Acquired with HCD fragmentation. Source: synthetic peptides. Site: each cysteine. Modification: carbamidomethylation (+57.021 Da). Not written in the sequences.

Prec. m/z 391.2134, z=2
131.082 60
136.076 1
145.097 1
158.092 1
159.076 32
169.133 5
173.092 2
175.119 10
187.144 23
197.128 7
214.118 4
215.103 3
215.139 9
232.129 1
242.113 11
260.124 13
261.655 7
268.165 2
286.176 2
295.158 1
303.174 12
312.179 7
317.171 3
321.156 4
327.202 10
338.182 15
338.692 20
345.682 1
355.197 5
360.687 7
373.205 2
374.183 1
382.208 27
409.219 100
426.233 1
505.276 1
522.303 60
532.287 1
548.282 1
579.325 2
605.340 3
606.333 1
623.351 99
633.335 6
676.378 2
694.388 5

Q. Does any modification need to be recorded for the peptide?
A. None to report.

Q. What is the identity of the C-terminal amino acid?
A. That is arginine (R).

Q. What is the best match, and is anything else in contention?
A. SATLAYR (confident, 99%)

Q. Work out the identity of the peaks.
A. a2 131.082, Y immonium 136.076, int(AT-CO) 145.097, y1-NH3 158.092, b2 159.076, int(AT) 173.092, y1 175.119, int(TL-CO) 187.144, int(TL-H2O) 197.128, int(TL) 215.139, a3 232.129, b3-H2O 242.113, b3 260.124, y4++ 261.655, int(ATL-H2O) 268.165, int(ATL) 286.176, y5-H2O++ 303.174, y5++ 312.179, y2-NH3 321.156, y2 338.182, y6-H2O++ 338.692, b4-H2O 355.197, b4 373.205, p-H2O++ 382.208, y3 409.219, b5-H2O 426.233, y4-NH3 505.276, y4 522.303, y5-H2O 605.340, y5 623.351, y6-H2O 676.378, y6 694.388

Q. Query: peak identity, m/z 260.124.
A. m/z 260.124 is assigned as b3, that is, the first 3 residues (SAT), charge 1+.

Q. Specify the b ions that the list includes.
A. b2, b3 and b4.

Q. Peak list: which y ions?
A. y1, y2, y3, y4, y5 and y6.

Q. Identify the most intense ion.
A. Ion y3 is the peak at m/z 409.219: the last 3 residues (AYR), charge 1+.